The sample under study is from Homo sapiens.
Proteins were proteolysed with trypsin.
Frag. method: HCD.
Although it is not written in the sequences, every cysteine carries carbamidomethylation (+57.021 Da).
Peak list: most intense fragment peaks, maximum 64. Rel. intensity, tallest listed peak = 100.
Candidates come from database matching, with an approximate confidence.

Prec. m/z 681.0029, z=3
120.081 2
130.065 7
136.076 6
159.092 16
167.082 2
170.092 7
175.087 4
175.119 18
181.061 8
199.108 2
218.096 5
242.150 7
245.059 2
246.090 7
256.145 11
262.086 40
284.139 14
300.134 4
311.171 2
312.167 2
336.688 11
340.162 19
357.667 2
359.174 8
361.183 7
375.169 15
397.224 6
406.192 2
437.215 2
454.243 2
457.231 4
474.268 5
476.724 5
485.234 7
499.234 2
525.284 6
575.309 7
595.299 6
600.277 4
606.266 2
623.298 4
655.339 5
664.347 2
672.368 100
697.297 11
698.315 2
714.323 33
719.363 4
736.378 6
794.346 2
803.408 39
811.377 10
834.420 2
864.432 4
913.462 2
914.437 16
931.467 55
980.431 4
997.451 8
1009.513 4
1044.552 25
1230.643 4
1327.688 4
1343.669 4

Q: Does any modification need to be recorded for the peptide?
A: Yes. Modification entry: oxidation on M2.

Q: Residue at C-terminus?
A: Arginine, i.e. R.

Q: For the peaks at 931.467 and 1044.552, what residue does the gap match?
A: A gap of 113.085 fits leucine or isoleucine (L/I), residue mass 113.084.

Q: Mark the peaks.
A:
ion	m/z
y1 +R	175.119
y3 +AD	361.183
y4 +I	474.268
y6 +PT	672.368
y6^2	336.688
y7 +M	803.408
y8 +Q	931.467
y9 +L	1044.552
y11 +PW	1327.688
y11^2	664.347
b2 +NM(ox)	262.086
b3 +L	375.169
b6 +PAG	600.277
b7 +N	714.323
b8 +P	811.377
b9 +W	997.451
y6-NH3	655.339
y8-H2O	913.462
y8-NH3	914.437
y8-H2O^2	457.231
b2-NH3	245.059
b3-CH4SO	311.171
b7-NH3	697.297
b8-NH3	794.346
b9-NH3	980.431
int. PT	199.108
int. LQ	242.150
int. PW-CO	256.145
int. PW	284.139
int. PAGN	340.162
int. PWL	397.224
int. PAGNP	437.215
int. PWLQ	525.284
int. PAGNPW	623.298
W immonium	159.092

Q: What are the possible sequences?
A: NM(ox)LPAGNPWLQMPTIADR 99%

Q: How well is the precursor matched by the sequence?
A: Theoretical m/z = 681.0046, thus error = -2.6 ppm.